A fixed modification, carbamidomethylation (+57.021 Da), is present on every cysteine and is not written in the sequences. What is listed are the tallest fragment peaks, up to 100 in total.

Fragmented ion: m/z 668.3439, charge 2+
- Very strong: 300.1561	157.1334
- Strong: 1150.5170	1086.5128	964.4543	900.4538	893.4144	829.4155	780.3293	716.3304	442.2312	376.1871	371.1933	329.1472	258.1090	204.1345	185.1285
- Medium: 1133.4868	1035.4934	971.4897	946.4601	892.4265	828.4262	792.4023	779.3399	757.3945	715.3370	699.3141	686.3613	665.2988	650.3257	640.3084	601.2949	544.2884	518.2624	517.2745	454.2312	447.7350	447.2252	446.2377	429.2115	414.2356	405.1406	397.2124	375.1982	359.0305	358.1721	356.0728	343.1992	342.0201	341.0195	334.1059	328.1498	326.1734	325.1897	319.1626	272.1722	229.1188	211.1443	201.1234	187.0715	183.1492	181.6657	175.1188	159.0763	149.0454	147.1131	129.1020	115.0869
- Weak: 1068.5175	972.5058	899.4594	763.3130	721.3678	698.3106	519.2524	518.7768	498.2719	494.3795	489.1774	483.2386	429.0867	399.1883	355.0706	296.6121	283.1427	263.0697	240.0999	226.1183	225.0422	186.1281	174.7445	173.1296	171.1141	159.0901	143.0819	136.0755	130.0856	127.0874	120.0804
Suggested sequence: ALDAAHAAAPGWGK
Match probability: 99%
Alternatives: none
Chemical formula: C60H90N18O17 | Calculated monoisotopic mass: 1334.6731 Da | Precursor mass error: +0.1 ppm | Organism: Mycobacterium tuberculosis | Precursor neutral mass: 1334.673 Da
Annotated peaks: {"157.1334": "a2", "300.1561": "b3", "185.1285": "b2", "258.1090": "int DAA", "371.1933": "b4", "442.2312": "b5", "204.1345": "y2", "544.2884": "y5", "792.4023": "b9", "650.3257": "b7", "757.3945": "y8", "129.1020": "y1-18", "414.2356": "a5", "147.1131": "y1", "686.3613": "y7", "343.1992": "a4", "447.7350": "y9^2+", "721.3678": "b8", "130.0856": "y1-17", "518.7768": "y11^2+", "226.1183": "int APG", "159.0901": "imm W"}

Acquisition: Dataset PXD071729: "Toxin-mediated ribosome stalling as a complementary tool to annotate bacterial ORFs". This sample is of Mycobacterium tuberculosis H37Rv origin. Proteolysis: trypsin. MS/MS acquired on Orbitrap Eclipse.